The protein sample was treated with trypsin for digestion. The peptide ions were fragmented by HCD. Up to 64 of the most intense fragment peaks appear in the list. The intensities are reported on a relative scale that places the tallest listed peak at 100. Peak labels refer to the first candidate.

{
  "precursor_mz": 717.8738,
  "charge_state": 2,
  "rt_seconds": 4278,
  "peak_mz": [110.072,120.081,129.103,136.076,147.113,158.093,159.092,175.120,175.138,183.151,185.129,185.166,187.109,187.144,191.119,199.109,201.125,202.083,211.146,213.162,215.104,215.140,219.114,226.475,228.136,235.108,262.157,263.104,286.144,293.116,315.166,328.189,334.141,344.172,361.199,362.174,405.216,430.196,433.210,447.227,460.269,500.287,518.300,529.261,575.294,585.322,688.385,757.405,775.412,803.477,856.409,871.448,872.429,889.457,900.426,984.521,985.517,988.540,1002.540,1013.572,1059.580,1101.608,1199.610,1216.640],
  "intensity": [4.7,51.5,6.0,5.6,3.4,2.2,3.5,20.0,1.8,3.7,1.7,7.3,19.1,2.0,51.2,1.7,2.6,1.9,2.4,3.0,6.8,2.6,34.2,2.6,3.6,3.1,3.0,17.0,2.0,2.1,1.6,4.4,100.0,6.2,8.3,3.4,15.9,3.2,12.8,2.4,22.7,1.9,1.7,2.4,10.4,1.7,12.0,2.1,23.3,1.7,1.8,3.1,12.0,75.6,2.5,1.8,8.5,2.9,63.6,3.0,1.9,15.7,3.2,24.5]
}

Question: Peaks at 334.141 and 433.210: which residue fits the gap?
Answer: For a gap of 99.069, the match is valine (V), with residue mass 99.068.

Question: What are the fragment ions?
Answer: {"175.120": "y1 +R", "361.199": "y2 +W", "460.269": "y3 +V", "575.294": "y4 +D", "688.385": "y5 +L", "775.412": "y6 +S", "889.457": "y7 +N", "1002.540": "y8 +I", "1101.608": "y9 +V", "1216.640": "y10 +D", "219.114": "b2 +AF", "334.141": "b3 +D", "433.210": "b4 +V", "158.093": "y1-NH3", "344.172": "y2-NH3", "757.405": "y6-H2O", "871.448": "y7-H2O", "872.429": "y7-NH3", "985.517": "y8-NH3", "1199.610": "y10-NH3", "191.119": "a2", "405.216": "a4", "185.166": "int. VI-CO", "187.109": "int. DV-CO", "201.125": "int. SL", "202.083": "int. NS", "213.162": "int. VI", "215.104": "int. DV", "228.136": "int. IN", "235.108": "int. FD-CO", "263.104": "int. FD", "315.166": "int. INS", "328.189": "int. DVI", "362.174": "int. FDV", "430.196": "int. NSLD", "120.081": "imm(F)", "159.092": "imm(W)"}

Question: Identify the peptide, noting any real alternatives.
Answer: AFDVINSLDVWR
Certainty: 99%
Not ruled out: nothing close